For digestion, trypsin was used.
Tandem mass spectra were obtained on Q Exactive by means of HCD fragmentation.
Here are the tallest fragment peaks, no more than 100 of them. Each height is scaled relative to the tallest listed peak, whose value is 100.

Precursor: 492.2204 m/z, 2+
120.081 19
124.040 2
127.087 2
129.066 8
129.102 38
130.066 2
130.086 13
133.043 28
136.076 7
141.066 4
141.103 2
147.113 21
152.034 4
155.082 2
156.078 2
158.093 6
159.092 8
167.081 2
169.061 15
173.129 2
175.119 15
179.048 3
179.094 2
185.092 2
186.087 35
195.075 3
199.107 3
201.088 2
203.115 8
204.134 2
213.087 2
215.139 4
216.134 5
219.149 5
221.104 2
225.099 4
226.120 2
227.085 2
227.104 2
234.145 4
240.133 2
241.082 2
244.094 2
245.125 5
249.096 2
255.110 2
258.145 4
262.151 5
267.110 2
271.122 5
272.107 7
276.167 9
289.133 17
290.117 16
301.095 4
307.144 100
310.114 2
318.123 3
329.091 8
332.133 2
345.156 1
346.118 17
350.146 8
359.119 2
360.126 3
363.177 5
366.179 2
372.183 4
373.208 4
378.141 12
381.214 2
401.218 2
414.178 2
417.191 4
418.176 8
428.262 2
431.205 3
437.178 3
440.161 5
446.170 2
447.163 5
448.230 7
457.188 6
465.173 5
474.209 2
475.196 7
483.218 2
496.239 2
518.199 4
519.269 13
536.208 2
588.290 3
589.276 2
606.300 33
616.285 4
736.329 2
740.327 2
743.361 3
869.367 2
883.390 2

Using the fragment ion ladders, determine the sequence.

Neutral precursor mass: 982.426 Da, from m/z 492.2204 at charge 2+.

y ladder from the C-terminus, baseline water + proton = 19.018:
y1 175.119: +156.101 = R
y2 262.151: +87.032 = S
y3 448.230: +186.079 = W
y4 519.269: +71.039 = A
y5 606.300: +87.031 = S
y6 743.361: +137.061 = H
From the end of the y ladder to the whole peptide (MH+): 240.07 = unidentified residues

Beginning at a proton (1.007), read the b ions from the N-terminus:
b(n) 241.082: +240.075 = unidentified residues
b(n) 378.141: +137.059 = H
b(n) 465.173: +87.032 = S
b(n) 536.208: +71.035 = A
Delta (MH+ - H2O - last b): 429.21 = unidentified residues

Putting the steps together: [gap 240.075]HSAWSR. This is not a full sequence.

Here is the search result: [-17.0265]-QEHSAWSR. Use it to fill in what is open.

240.075: [-17.0265]-QE, 240.075 by calculation
The whole peptide comes to 982.426 Da, against 982.426 measured.

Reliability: almost certain
Ions assigned:
ion	m/z
y1-NH3	158.093
imm(W)	159.092
y1	175.119
a2	213.087
b2	241.082
y2-NH3	245.125
y2	262.151
SAW internal	345.156
a3	350.146
y6-H2O^2+	363.177
y6^2+	372.183
b3	378.141
y3-NH3	431.205
a4	437.178
b4-H2O	447.163
y3	448.230
b4	465.173
precursor-H2O^2+	483.218
b5-H2O	518.199
y4	519.269
b5	536.208
y5-H2O	588.290
y5-NH3	589.276
y5	606.300
y6	743.361